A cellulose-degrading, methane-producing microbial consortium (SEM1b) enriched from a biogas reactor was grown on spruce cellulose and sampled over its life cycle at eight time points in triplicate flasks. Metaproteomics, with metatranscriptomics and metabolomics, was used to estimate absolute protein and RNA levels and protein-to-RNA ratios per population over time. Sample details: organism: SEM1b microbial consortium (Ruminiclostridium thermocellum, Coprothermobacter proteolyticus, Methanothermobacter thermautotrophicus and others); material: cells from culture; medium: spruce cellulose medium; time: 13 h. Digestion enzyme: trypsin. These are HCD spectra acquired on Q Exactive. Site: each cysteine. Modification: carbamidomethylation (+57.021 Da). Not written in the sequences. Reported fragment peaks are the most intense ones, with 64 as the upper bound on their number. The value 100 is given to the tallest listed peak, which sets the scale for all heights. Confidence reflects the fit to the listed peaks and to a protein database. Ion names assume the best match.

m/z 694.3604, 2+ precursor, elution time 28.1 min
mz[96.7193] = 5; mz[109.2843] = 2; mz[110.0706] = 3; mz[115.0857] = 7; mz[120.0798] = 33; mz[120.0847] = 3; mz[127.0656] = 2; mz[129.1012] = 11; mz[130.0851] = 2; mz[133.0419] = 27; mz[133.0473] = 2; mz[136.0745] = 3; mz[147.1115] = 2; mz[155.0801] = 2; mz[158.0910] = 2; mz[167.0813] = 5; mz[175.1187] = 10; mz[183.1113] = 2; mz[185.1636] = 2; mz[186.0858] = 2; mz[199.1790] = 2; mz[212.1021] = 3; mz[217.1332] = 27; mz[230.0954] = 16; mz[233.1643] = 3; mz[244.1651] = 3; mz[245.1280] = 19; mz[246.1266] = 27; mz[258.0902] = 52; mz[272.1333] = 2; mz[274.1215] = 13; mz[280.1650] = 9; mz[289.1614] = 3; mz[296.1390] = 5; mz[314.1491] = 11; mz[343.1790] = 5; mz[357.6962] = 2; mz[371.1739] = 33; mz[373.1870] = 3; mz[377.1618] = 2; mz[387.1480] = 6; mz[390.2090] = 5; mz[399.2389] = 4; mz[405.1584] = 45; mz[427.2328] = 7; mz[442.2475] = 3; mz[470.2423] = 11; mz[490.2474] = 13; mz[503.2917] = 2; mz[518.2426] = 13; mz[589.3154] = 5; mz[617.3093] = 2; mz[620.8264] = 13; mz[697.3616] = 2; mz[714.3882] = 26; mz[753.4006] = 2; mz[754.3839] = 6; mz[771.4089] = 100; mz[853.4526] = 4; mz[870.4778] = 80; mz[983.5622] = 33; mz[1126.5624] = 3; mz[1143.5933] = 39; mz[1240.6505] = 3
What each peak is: 771.4089 is y7 | 870.4778 is y8 | 258.0902 is internal PC | 405.1584 is b3 | 1143.5933 is y10 | 120.0798 is Imm-F | 371.1739 is internal PCI | 983.5622 is y9 | 217.1332 is a2 | 246.1266 is internal CI-CO | 133.0419 is Imm-C(cam) | 714.3882 is y6 | 245.1280 is b2 | 230.0954 is internal PC-CO | 620.8264 is y11^2+ | 490.2474 is a4 | 274.1215 is internal CI | 518.2426 is b4 | 470.2423 is internal PCIV | 175.1187 is y1 | 427.2328 is y8-NH3^2+ | 754.3839 is y7-NH3 | 387.1480 is b3-H2O | 390.2090 is y3 | 589.3154 is a5 | 853.4526 is y8-NH3 | 1240.6505 is y11 | 373.1870 is internal CIV | 289.1614 is y2 | 212.1021 is internal PN | 1126.5624 is y10-NH3 | 377.1618 is a3 | 697.3616 is y6-NH3 | 503.2917 is y4 | 753.4006 is y7-H2O | 158.0910 is y1-NH3 | 272.1333 is y2-NH3 | 357.6962 is y6^2+ | 617.3093 is b5 | 155.0801 is internal GP
Candidate peptides:
  FPCIVGPNLTNR, high
PTMs: only the fixed ones; Elemental formula: C61H98N18O17S; Matched intensity: 87%; Cleavages seen: 10 of 11; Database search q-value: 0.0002; From protein: Dihydroorotase (COPRO5265_0356, B5Y7H5); Protein positions: 265-276; Residues whose order the peaks leave open: P7-N8